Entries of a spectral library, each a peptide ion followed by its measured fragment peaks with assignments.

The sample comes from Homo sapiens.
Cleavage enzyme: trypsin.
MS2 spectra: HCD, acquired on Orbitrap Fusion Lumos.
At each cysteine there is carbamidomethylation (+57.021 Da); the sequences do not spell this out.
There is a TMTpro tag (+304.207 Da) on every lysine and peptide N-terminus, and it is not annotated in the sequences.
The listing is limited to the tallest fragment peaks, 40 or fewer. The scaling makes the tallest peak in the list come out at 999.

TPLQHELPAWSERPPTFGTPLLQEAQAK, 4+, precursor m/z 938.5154
<pre>
1650.86 = 69 <b27++>
1537.78 = 72
1387.26 = 76 <b22++>
1331.21 = 173 <b21++ M+1>
1330.71 = 71 <b21++>
1327.63 = 145
1317.22 = 61
1314.71 = 274 <y21++>
1309.64 = 75
1225.64 = 127 <b19++>
1216.64 = 74 <b19-H2O++>
1123.64 = 128 <b7>
1010.56 = 82 <b6>
978.56 = 112 <y6>
968.19 = 62
961.53 = 64 <y6-NH3>
925.50 = 133 <b13++>
887.81 = 133 <b21+++ M+1>
887.48 = 60 <b21+++>
850.50 = 172 <y5>
817.77 = 87
744.46 = 343 <b4>
721.45 = 274 <y4>
650.42 = 235 <y3>
646.37 = 61 <b9++>
633.39 = 92 <y3-NH3>
632.34 = 68
616.40 = 118 <b3>
562.33 = 461 <b7++>
522.36 = 438 <y2>
505.78 = 999 <b6++>
491.79 = 143
451.32 = 437 <y1>
441.26 = 255 <b5++>
420.75 = 66
406.26 = 163 <b1>
230.17 = 61
178.41 = 407
178.40 = 79
110.07 = 147 <H immonium>
</pre>
P(correct): 99%

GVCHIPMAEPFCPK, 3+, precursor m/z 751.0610
<pre>
1381.70 = 124 <y9 M+1>
1380.70 = 103 <y9>
952.52 = 532 <y5>
871.48 = 419 <b5>
843.48 = 182 <a5>
758.39 = 791 <b4>
730.40 = 214 <a4>
708.40 = 266 <y3>
621.34 = 648 <b3>
548.37 = 999 <y2>
461.30 = 178 <b2>
451.32 = 191 <y1>
436.24 = 189 <b5++>
429.18 = 276 <internal PMAE>
422.25 = 96
405.16 = 129 <internal PFC>
401.19 = 91
379.70 = 557 <b4++>
365.70 = 255
354.71 = 79 <y3++>
334.20 = 86
300.14 = 228 <internal PMA>
245.13 = 100 <internal PF>
229.10 = 172 <internal PM>
217.13 = 89 <internal PF-CO>
201.11 = 145 <internal PM-CO>
178.41 = 277
149.57 = 89
149.57 = 96
149.56 = 130
149.56 = 188
149.55 = 138
149.55 = 335
149.54 = 469
149.54 = 274
149.53 = 130
149.53 = 181
149.52 = 105
149.52 = 93
110.07 = 373 <H immonium>
</pre>
P(correct): 99%

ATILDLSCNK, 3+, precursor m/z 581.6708
<pre>
1040.54 = 20 <y6>
1018.61 = 37 <b7>
1000.60 = 56 <b7-H2O>
931.58 = 69 <b6>
818.49 = 999 <b5>
817.49 = 23
812.43 = 202 <y4>
795.40 = 34 <y4-NH3>
794.42 = 23 <y4-H2O>
725.39 = 237 <y3>
708.37 = 47 <y3-NH3>
703.47 = 173 <b4>
590.38 = 657 <b3>
576.33 = 31
572.37 = 86 <b3-H2O>
565.36 = 460 <y2>
562.39 = 66 <a3>
548.34 = 72 <y2-NH3>
477.30 = 331 <b2>
461.30 = 22
459.29 = 68 <b2-H2O>
451.32 = 324 <y1>
388.29 = 164
376.25 = 117 <b1>
363.20 = 51 <y3++>
354.69 = 54 <y3-NH3++>
354.20 = 21
352.24 = 40
342.20 = 28 <internal ILD>
316.15 = 22 <internal DLS>
305.21 = 138 <intact tag>
298.14 = 34 <internal DLS-H2O>
275.08 = 26 <internal CN>
248.07 = 66 <internal SC>
230.17 = 53
230.06 = 33 <internal SC-H2O>
229.12 = 148 <internal LD>
213.03 = 33
201.12 = 93 <internal LS>
178.41 = 109
</pre>
P(correct): 99%

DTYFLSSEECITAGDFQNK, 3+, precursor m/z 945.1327
<pre>
1537.69 = 50
1446.68 = 90
1377.66 = 139
1376.65 = 80 <b9>
1248.61 = 86 <b8 M+1>
1247.61 = 60 <b8>
1185.62 = 122 <y8 M+1>
1184.62 = 113 <y8>
1119.57 = 57 <b7 M+1>
1118.56 = 42 <b7>
1100.56 = 51 <b7-H2O>
1084.58 = 96 <y7 M+1>
1083.57 = 84 <y7>
1032.54 = 150 <b6 M+1>
1031.54 = 127 <b6>
1013.54 = 233 <y6 M+1>
1012.54 = 208 <y6>
994.44 = 46
955.52 = 61 <y5>
840.49 = 94 <y4>
831.42 = 320 <b4>
803.42 = 44 <a4>
693.42 = 106 <y3>
684.35 = 191 <b3>
676.39 = 52 <y3-NH3>
565.36 = 256 <y2>
521.29 = 55 <b2>
516.77 = 45
472.76 = 89
451.32 = 215 <y1>
420.24 = 58 <b1>
388.29 = 65
357.16 = 66
323.22 = 49
305.21 = 80 <intact tag>
230.17 = 45
217.08 = 59 <internal SE>
178.41 = 999
178.40 = 59
120.08 = 116 <F immonium>
</pre>
P(correct): 99%

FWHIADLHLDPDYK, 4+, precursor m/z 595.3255
<pre>
1187.65 = 158 <b7>
1074.57 = 136 <b6>
1054.57 = 78 <y6>
941.49 = 195 <y5>
826.46 = 818 <y4>
778.41 = 152
776.91 = 248 <b10++>
775.42 = 193 <b3>
729.41 = 338 <y3>
665.32 = 220
662.86 = 177 <b8++>
648.86 = 160
638.36 = 399 <b2>
614.38 = 579 <y2>
580.33 = 137
550.30 = 153
538.35 = 85
537.79 = 999 <b6++>
518.28 = 441 <b10+++>
506.33 = 86
479.26 = 131 <internal DLHL>
452.28 = 281 <b1>
451.32 = 678 <y1>
444.76 = 148 <b4++>
442.24 = 88 <b8+++>
437.21 = 126 <internal HIAD>
432.91 = 113
413.73 = 320 <y4++>
388.21 = 636 <b3++>
374.22 = 833
366.18 = 194 <internal DLH>
365.70 = 199
305.21 = 90 <intact tag>
251.15 = 142 <internal HI>
222.10 = 108
213.09 = 188 <internal DP>
185.09 = 104 <internal DP-CO>
178.41 = 882
136.08 = 129 <Y immonium>
110.07 = 706 <H immonium>
</pre>
P(correct): 99%